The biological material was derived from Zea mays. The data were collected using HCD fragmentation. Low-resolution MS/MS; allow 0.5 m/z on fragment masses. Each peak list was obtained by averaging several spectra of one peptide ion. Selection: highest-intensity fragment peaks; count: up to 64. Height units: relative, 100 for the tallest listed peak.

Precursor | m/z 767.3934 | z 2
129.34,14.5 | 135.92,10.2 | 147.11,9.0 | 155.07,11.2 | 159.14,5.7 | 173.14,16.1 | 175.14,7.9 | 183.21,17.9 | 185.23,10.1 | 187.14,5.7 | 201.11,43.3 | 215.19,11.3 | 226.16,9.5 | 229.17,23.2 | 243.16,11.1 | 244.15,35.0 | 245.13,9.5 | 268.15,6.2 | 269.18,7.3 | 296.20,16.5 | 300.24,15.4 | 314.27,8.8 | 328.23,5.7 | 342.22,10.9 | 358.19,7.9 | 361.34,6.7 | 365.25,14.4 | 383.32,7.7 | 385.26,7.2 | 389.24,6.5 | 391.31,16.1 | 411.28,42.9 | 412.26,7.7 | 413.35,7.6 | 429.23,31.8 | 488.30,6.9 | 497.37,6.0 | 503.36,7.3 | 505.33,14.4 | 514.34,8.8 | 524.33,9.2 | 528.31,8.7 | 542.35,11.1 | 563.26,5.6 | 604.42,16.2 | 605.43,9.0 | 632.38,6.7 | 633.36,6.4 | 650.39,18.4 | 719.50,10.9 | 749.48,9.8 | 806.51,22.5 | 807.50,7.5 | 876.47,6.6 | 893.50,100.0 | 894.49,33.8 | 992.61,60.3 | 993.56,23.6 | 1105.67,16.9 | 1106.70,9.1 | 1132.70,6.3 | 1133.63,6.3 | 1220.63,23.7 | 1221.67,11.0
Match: EALDLVSSDVNFPK (0.99)
Modifications: none
Residues whose order the peaks leave open: E1-A2
Annotation: {"147.11": "y1", "173.14": "a2", "183.21": "b2-H2O", "201.11": "b2", "226.16": "y2-H2O", "244.15": "y2", "296.20": "b3-H2O", "314.27": "b3", "391.31": "y3", "411.28": "b4-H2O", "429.23": "b4", "488.30": "y4-NH3", "505.33": "y4", "514.34": "a5", "524.33": "b5-H2O", "542.35": "b5", "604.42": "y5", "719.50": "y6", "806.51": "y7", "807.50": "y7 isotope", "876.47": "y8-NH3", "893.50": "y8", "894.49": "y8 isotope", "992.61": "y9", "993.56": "y9 isotope", "1105.67": "y10", "1106.70": "y10 isotope", "1220.63": "y11", "1221.67": "y11 isotope"}